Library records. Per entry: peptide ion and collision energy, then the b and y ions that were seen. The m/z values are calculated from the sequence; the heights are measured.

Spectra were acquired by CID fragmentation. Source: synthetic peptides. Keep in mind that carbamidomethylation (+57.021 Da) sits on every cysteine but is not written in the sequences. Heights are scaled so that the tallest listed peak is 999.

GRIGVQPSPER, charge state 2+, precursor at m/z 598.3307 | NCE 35
1138.633|1 y10; 1021.543|905 b10; 982.532|571 y9; 892.500|18 b9; 869.448|497 y8; 812.426|122 y7; 795.447|544 b8; 713.358|303 y6
708.415|38 b7; 611.362|578 b6; 585.299|999 y5; 569.820|91 y10^2+; 511.275|22 b10^2+; 488.246|74 y4; 483.304|169 b5; 446.754|11 b9^2+
435.227|10 y8^2+; 406.717|7 y7^2+; 401.214|156 y3; 398.227|54 b8^2+; 384.235|309 b4; 357.182|6 y6^2+; 327.214|36 b3; 306.185|11 b6^2+
304.162|12 y2; 293.153|27 y5^2+; 242.156|5 b5^2+; 214.130|109 b2; 175.119|149 y1

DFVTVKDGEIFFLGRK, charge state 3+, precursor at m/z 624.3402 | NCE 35
1398.694|5 b12; 1309.726|2 y11; 1251.626|37 b11; 1181.631|8 y10; 1104.557|122 b10; 1066.604|15 y9; 1009.583|11 y8; 991.473|149 b9
880.540|42 y7; 878.493|14 y15^2+; 862.430|66 b8; 805.409|999 b7; 784.903|91 b14^2+; 767.456|300 y6; 756.393|607 b13^2+; 704.901|394 y12^2+
690.382|106 b6; 620.388|74 y5; 591.319|384 y10^2+; 562.287|136 b5; 505.295|92 y8^2+; 496.240|117 b9^2+; 473.319|279 y4; 463.219|71 b4
440.774|116 y7^2+; 403.208|35 b7^2+; 384.232|255 y6^2+; 362.171|96 b3; 360.235|193 y3; 310.698|75 y5^2+; 303.214|24 y2; 263.103|286 b2
237.163|22 y4^2+

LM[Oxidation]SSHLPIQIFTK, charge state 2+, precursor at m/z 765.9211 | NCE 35
1384.729|177 b12; 1283.682|132 b11; 1270.715|173 y11; 1183.683|70 y10; 1136.613|173 b10; 1096.651|173 y9; 1023.529|147 b9; 959.592|320 y8
895.471|100 b8; 846.508|999 y7; 782.387|46 b7; 749.456|246 y6; 709.379|270 y12^2+; 692.868|163 b12^2+; 685.334|496 b6; 642.344|32 b11^2+
636.372|220 y5; 592.345|101 y10^2+; 572.250|116 b5; 568.810|60 b10^2+; 512.268|165 b9^2+; 508.313|210 y4; 480.300|69 y8^2+; 448.239|47 b8^2+
435.191|59 b4; 395.229|196 y3; 375.231|65 y6^2+; 348.159|50 b3; 343.171|8 b6^2+; 261.127|49 b2; 248.160|31 y2

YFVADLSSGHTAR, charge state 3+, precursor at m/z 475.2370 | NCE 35
1014.496|1 y10; 943.459|1 y9; 940.441|1 b9; 883.420|1 b8; 828.432|1 y8; 796.388|21 b7; 715.348|11 y7; 709.356|1 b6
630.820|57 y12^2+; 628.316|10 y6; 625.296|21 b12^2+; 596.271|6 b5; 557.286|999 y11^2+; 541.284|6 y5; 539.254|3 b10^2+; 507.752|258 y10^2+
484.263|3 y4; 481.245|3 b4; 414.720|37 y8^2+; 410.207|36 b3; 358.178|15 y7^2+; 347.204|4 y3; 314.662|15 y6^2+; 311.139|162 b2
271.146|2 y5^2+; 246.156|2 y2; 242.635|1 y4^2+; 175.119|6 y1; 174.106|1 y3^2+

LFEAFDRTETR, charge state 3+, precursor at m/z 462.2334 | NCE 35
980.484|1 b8; 879.436|1 b7; 777.385|1 y6; 723.335|2 b6; 662.358|1 y5; 636.304|183 y10^2+; 608.308|2 b5; 605.791|1 b10^2+
562.770|999 y9^2+; 555.267|10 b9^2+; 506.257|5 y4; 498.249|92 y8^2+; 490.745|2 b8^2+; 440.222|7 b7^2+; 405.209|3 y3; 390.202|20 b3
389.196|11 y6^2+; 331.683|14 y5^2+; 276.167|27 y2; 261.160|108 b2; 253.632|1 y4^2+; 203.108|1 y3^2+; 175.119|1 y1; 138.587|1 y2^2+

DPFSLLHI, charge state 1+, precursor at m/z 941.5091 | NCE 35
826.482|999 y7; 810.414|411 b7; 729.429|74 y6; 673.356|310 b6; 582.361|76 y5; 560.271|51 b5; 495.329|18 y4; 447.187|4 b4
382.245|44 y3; 360.155|7 b3; 269.161|16 y2

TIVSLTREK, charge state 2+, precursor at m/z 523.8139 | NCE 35
945.573|2 y8; 900.515|111 b8; 832.489|831 y7; 771.472|63 b7; 733.420|701 y6; 646.388|174 y5; 615.371|7 b6; 533.304|217 y4
473.290|66 y8^2+; 450.761|6 b8^2+; 432.257|64 y3; 416.748|999 y7^2+; 401.239|32 b4; 386.240|2 b7^2+; 367.214|66 y6^2+; 323.698|20 y5^2+
314.207|74 b3; 276.155|17 y2; 267.156|2 y4^2+; 215.139|306 b2; 147.113|1 y1

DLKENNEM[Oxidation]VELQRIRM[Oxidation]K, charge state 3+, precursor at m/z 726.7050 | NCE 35
1331.615|3 b11; 1218.531|26 b10; 1188.688|13 y9; 1089.620|5 y8; 1089.488|5 b9; 1032.040|8 y16^2+; 1016.501|87 b16^2+; 990.420|18 b8
975.498|171 y15^2+; 960.577|29 y7; 911.451|999 y14^2+; 864.933|47 b14^2+; 846.930|511 y13^2+; 843.384|61 b7; 808.391|55 b13^2+; 789.908|149 y12^2+
732.887|20 y11^2+; 730.340|5 b12^2+; 719.435|62 y5; 666.311|54 b11^2+; 600.299|37 b5; 594.848|54 y9^2+; 563.333|37 y4; 545.313|59 y8^2+
545.248|59 b9^2+; 486.256|85 b4; 450.249|34 y3; 424.250|34 y6^2+; 422.196|13 b7^2+; 360.221|16 y5^2+; 357.213|60 b3; 294.148|33 y2
282.170|25 y4^2+; 229.118|11 b2

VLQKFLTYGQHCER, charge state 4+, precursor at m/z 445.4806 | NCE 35
1050.598|1 b9; 1050.442|1 y8; 993.577|1 b8; 949.394|1 y7; 840.420|1 y13^2+; 830.513|6 b7; 802.898|1 b13^2+; 786.331|2 y6
729.466|16 b6; 729.310|16 y5; 719.848|8 y11^2+; 658.362|1 b11^2+; 655.801|38 y10^2+; 616.382|17 b5; 601.251|12 y4; 582.267|23 y9^2+
560.616|518 y13^3+; 535.601|4 b13^3+; 525.803|145 b9^2+; 525.725|145 y8^2+; 522.921|999 y12^3+; 497.292|3 b8^2+; 492.587|1 b12^3+; 480.235|70 y11^3+
475.201|196 y7^2+; 469.313|7 b4; 464.192|11 y3; 439.243|5 b11^3+; 437.536|8 y10^3+; 415.760|9 b7^2+; 393.669|52 y6^2+; 388.514|8 y9^3+
365.237|35 b6^2+; 365.158|35 y5^2+; 341.218|14 b3; 317.136|27 y7^3+; 308.694|7 b5^2+; 304.162|3 y2; 301.129|6 y4^2+; 235.160|2 b4^2+
232.600|1 y3^2+; 213.160|115 b2; 201.089|2 y4^3+; 175.119|7 y1

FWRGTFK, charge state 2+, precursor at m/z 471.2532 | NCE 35
795.394|999 b6; 794.431|103 y6; 648.325|257 b5; 608.352|206 y5; 547.278|33 b4; 490.256|82 b3; 452.250|88 y4; 398.200|138 b6^2+
397.719|138 y6^2+; 395.229|21 y3; 334.155|69 b2; 304.679|10 y5^2+; 294.181|93 y2; 274.142|1 b4^2+; 147.113|144 y1